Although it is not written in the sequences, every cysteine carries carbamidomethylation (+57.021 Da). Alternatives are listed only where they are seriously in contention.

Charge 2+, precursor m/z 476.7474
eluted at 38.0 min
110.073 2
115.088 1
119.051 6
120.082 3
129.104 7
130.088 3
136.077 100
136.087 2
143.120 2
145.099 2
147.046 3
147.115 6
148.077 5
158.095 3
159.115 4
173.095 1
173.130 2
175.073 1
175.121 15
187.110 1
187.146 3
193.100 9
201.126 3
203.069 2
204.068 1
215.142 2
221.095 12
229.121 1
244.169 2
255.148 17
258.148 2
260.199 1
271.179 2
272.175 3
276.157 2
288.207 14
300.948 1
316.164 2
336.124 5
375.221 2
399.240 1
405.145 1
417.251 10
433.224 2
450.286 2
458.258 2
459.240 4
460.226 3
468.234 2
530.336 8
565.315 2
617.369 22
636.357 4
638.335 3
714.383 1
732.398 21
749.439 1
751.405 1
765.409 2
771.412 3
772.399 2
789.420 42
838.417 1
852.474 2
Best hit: YGDSIEIR
Probability correct: 0.99
Modified residues: none; Molecular formula: C41H65N11O15; Calculated monoisotopic mass: 951.4662 Da; Explained intensity: 71%; Backbone bonds with an ion: 7 of 7; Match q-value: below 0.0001; Observed mass: 951.480 Da; Order taken from the database: none
Fragment annotation:
136.077 → Imm-Y
158.095 → y_1-NH3
173.130 → int. SI-CO
175.073 → int. DS-CO
175.121 → y_1
193.100 → a_2
201.126 → int. SI
203.069 → int. DS
221.095 → b_2
271.179 → y_2-NH3
288.207 → y_2
336.124 → b_3
399.240 → y_3-H2O
405.145 → b_4-H2O
417.251 → y_3
468.234 → precursor-NH3²⁺
530.336 → y_4
617.369 → y_5
714.383 → y_6-H2O
732.398 → y_6
771.412 → y_7-H2O
772.399 → y_7-NH3
789.420 → y_7

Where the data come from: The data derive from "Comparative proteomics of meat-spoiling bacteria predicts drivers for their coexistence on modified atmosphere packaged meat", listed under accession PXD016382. Sample conditions: material: bacterial cells; medium: meat simulation medium; time: exponential growth phase. The peptides result from digestion with trypsin. The measurements used Q Exactive HF-X as the mass spectrometer and HCD for fragmentation.